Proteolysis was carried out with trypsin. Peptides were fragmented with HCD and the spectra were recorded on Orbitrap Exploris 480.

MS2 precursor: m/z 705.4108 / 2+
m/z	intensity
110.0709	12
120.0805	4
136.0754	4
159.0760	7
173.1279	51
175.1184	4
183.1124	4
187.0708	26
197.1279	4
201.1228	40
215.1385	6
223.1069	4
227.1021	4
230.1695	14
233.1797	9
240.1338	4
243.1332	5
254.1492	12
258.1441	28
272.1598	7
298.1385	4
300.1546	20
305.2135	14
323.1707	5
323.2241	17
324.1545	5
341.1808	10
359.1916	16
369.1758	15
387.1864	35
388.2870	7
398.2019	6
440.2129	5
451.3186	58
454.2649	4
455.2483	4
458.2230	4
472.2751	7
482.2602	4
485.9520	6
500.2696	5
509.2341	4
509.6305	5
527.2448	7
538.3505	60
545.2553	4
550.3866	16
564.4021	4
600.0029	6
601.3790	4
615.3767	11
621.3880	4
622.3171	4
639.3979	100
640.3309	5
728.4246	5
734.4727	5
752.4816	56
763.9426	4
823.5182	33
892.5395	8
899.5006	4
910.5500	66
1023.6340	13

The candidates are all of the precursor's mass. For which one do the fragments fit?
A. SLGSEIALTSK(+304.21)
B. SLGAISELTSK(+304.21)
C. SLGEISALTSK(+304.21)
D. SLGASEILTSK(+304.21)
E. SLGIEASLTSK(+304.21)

(C)

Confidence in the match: near certain, 99%
Labelled peaks: y(3) 639.3979; y(6) 910.5500; y(2) 538.3505; y(1) 451.3186; y(4) 752.4816; a(2) 173.1279; b(2) 201.1228; b(4) 387.1864; y(5) 823.5182; b(3) 258.1441; GE internal 187.0708; LGE internal 300.1546; a(4) 359.1916; b(4)-H2O 369.1758; cleaved tag 305.2135; y(7) 1023.6340; ISA-H2O internal 254.1492; y(6)-H2O 892.5395; ISA internal 272.1598; SA internal 159.0760; a(5) 472.2751; LT internal 215.1385; b(5) 500.2696; b(7)-H2O 640.3309; EI internal 243.1332; y(4)-H2O 734.4727; y(3)-H2O 621.3880; LT-H2O internal 197.1279; b(5)-H2O 482.2602; b(3)-H2O 240.1338; b(2)-H2O 183.1124